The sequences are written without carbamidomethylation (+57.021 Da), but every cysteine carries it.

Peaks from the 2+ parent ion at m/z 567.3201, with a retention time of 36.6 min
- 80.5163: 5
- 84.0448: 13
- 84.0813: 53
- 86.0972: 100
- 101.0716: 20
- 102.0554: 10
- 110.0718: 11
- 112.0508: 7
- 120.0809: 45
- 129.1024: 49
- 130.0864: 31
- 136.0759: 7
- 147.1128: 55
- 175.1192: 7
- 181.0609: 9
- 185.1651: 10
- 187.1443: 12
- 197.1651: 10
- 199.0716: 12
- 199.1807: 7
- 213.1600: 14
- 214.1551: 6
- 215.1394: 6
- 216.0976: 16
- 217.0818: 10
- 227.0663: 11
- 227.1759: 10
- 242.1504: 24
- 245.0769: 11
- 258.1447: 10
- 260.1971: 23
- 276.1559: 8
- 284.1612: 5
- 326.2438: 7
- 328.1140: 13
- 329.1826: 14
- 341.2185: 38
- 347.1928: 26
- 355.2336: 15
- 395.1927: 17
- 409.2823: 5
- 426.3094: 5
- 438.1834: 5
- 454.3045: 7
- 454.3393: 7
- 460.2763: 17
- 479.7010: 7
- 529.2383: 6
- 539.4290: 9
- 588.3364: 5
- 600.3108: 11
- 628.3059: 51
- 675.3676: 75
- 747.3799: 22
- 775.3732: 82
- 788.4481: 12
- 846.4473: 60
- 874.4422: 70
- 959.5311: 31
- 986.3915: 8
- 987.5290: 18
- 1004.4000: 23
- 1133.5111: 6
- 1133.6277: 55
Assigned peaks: {"86.0972": "L/I immonium", "775.3732": "b6", "874.4422": "b7", "846.4473": "a7", "1133.6277": "prec", "147.1128": "y1", "84.0813": "K-17 immonium", "628.3059": "b5", "129.1024": "y1-18", "120.0809": "F immonium", "130.0864": "y1-17", "959.5311": "a8", "260.1971": "y2", "747.3799": "a6", "987.5290": "b8", "84.0448": "E-18 immonium", "600.3108": "a5", "102.0554": "a1", "529.2383": "b4"}
Proposed peptides:
1. ERENVFVLK (prob. 95%)
Formula: C51H84N14O15
Monoisotopic mass: 1132.6241 Da
Precursor error: +1.4 ppm
Intensity explained: 58%
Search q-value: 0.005

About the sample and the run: Recorded for this sample: organism: Treponema phagedenis; material: cell pellet. The peptides result from digestion with trypsin. Acquisition was done on Q Exactive.